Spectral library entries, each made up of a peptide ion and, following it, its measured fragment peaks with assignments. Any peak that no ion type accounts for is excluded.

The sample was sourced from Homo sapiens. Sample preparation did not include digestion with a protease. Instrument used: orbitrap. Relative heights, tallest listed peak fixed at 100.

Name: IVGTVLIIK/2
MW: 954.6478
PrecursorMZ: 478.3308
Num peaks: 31
129.102 9 y1-H2O
130.086 5 y1-NH3
147.113 16 y1
159.077 2 GT internal
185.165 100 a2
199.180 9 LI-CO internal
201.123 3 TV internal
213.160 21 b2
227.175 8 LI internal
240.135 45 VGT-H2O internal
242.187 3 a3
258.145 30 VGT internal
260.197 17 y2
270.182 2 b3
296.198 3 TVL-H2O internal
314.208 2 TVL internal
326.244 4 VLI internal
343.234 16 a4
353.218 14 b4-H2O
371.229 62 b4
373.281 13 y3
442.302 4 a5
452.287 6 b5-H2O
470.297 7 b5
486.365 13 y4
565.371 6 b6-H2O
585.434 3 y5
725.495 3 y7-H2O
743.502 49 y7
824.559 3 y8-H2O
842.573 13 y8
How sure: 0.99

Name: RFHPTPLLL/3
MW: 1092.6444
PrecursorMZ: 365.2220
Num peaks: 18
110.071 5 Imm-H
120.081 100 Imm-F
132.102 31 y1
183.149 23 PL-CO internal
211.144 6 PL internal
221.121 3 b3^2+
269.648 3 b4^2+
413.241 7 a3
423.225 3 b3-H2O
424.210 2 b3-NH3
425.240 2 b7^2+
441.236 50 b3
611.342 12 a5
621.326 76 b5-H2O
639.336 52 b5
736.388 21 b6
821.477 25 a7
849.475 5 b7
How sure: 0.99